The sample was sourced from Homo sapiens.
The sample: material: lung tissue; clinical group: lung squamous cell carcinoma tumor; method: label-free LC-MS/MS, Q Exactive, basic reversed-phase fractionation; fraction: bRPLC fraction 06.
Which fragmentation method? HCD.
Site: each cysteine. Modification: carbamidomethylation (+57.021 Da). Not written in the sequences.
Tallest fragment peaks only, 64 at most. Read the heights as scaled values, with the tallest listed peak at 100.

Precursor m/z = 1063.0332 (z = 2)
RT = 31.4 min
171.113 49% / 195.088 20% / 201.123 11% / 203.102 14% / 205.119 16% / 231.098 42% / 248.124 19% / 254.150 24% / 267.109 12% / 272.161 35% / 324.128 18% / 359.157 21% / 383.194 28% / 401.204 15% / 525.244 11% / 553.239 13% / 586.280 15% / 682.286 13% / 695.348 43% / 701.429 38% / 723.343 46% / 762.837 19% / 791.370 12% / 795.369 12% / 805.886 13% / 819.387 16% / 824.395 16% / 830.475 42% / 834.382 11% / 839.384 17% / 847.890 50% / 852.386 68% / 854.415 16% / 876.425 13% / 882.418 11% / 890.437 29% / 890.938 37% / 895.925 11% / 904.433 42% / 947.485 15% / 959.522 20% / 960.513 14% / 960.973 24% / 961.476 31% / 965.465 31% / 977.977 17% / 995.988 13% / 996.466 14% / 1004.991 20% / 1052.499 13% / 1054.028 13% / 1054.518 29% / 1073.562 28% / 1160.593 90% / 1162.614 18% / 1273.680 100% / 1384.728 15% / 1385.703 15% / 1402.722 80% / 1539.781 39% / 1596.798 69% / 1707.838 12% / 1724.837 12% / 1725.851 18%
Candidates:
#1 AVTEQGHELSNEERNLLSV (0.99)
Error: +3.3 ppm
Cleavages seen: 15 of 18
From protein: 14-3-3 protein beta/alpha (YWHAB, P31946)
Residues: 30-48
Species: Homo sapiens
Peaks accounted for: 171.11 is b2, 195.09 is int. GH, 201.12 is int. VT, 203.10 is int. TE-CO, 205.12 is y2, 231.10 is int. TE, 254.15 is b3-H2O, 267.11 is int. HE, 272.16 is b3, 324.13 is int. GHE, 359.16 is int. TEQ, 383.19 is b4-H2O, 401.20 is b4, 586.28 is b6, 695.35 is a7, 701.43 is y6, 723.34 is b7, 824.40 is a8, 830.48 is y7, 834.38 is b8-H2O, 839.38 is b15-NH3++, 847.89 is b15++, 852.39 is b8, 854.42 is y15-NH3++, 895.93 is b16-NH3++, 904.43 is b16++, 959.52 is y8, 960.97 is b17++, 961.48 is b17++ iso1, 965.47 is b9, 977.98 is y17++, 995.99 is b18-NH3++, 1052.50 is b10, 1054.03 is precursor-H2O++, 1054.52 is precursor-NH3++, 1073.56 is y9, 1160.59 is y10, 1273.68 is y11, 1385.70 is y12-NH3, 1402.72 is y12, 1539.78 is y13, 1596.80 is y14, 1707.84 is y15-NH3, 1724.84 is y15, 1725.85 is y15 iso1